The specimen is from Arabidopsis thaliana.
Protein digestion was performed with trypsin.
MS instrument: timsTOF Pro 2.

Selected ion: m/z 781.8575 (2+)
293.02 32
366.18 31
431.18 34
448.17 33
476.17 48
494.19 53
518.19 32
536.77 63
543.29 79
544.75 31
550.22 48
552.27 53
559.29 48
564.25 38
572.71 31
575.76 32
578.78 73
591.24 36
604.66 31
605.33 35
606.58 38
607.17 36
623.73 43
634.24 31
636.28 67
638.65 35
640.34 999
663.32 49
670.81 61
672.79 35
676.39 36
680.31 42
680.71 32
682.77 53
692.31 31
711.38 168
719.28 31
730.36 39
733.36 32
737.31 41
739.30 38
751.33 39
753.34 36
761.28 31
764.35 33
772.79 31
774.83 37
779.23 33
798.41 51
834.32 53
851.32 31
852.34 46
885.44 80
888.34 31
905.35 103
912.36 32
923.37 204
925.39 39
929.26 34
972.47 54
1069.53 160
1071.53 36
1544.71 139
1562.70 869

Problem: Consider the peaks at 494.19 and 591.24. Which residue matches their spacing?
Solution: The distance between the peaks is 97.05, which fits the residue mass of proline (P), 97.05.

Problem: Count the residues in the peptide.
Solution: Number of residues: 16.

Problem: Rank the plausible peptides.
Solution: GFSDSPSSSAPPPSSR - high

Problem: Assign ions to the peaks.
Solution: y6 640.34 | parent 1562.70 | b10 923.37 | y7 711.38 | y11 1069.53 | b10-H2O 905.35 | y9 885.44 | y5 543.29 | y12²⁺ 578.78 | y14-H2O²⁺ 670.81 | y10 972.47 | b9-H2O 834.32 | b5 494.19 | y8 798.41 | b5-H2O 476.17 | b9 852.34 | b6 591.24 | y15²⁺ 753.34